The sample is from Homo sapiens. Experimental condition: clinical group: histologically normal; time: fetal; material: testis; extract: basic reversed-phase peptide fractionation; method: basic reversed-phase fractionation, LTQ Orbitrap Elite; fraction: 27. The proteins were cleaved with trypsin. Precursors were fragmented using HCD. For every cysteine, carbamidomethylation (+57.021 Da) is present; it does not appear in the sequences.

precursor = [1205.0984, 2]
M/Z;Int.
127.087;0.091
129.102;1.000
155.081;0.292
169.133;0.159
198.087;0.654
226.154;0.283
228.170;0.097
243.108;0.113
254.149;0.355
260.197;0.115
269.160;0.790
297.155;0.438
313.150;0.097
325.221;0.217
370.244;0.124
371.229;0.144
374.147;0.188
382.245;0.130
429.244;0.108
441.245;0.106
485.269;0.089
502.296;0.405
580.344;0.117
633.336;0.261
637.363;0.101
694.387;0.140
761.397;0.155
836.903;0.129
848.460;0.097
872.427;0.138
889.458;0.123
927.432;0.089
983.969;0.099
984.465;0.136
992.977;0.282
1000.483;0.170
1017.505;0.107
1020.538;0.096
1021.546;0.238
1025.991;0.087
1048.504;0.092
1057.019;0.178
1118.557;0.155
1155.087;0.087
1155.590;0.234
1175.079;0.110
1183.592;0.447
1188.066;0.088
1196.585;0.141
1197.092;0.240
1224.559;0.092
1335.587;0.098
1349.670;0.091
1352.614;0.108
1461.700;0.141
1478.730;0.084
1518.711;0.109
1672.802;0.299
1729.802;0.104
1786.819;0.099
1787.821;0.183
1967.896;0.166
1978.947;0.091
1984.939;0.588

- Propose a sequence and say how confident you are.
  1) [Carbamyl]-GPVKPTGGPGGGGTQTQQQMNQLK, 0.99

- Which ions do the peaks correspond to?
  260.197 y(2) | 502.296 y(4) | 633.336 y(5) | 761.397 y(6) | 889.458 y(7) | 1017.505 y(8) | 1118.557 y(9) | 1461.700 y(13) | 1518.711 y(14) | 1672.802 y(16) | 836.903 y(16) 2+ | 1729.802 y(17) | 1786.819 y(18) | 1984.939 y(20) | 992.977 y(20) 2+ | 1057.019 y(21) 2+ | 1155.087 y(23) 2+ | 198.087 b(2) | 297.155 b(3) | 129.102 y(1)-H2O | 370.244 y(3)-H2O | 371.229 y(3)-NH3 | 485.269 y(4)-NH3 | 872.427 y(7)-NH3 | 1000.483 y(8)-NH3 | 1967.896 y(20)-NH3 | 983.969 y(20)-H2O 2+ | 984.465 y(20)-NH3 2+ | 1048.504 y(21)-NH3 2+ | 269.160 a(3) | 1196.585 prec-NH3 2+ | 127.087 int GP-CO | 155.081 int GP | 226.154 int KP | 228.170 int VK | 243.108 int NQ | 313.150 int PTGG | 325.221 int PVK | 374.147 int QMN | 580.344 int PVKPTG | 1155.590 y(23) 2+ isotope | 1197.092 prec-NH3 2+ isotope | 1787.821 y(18) isotope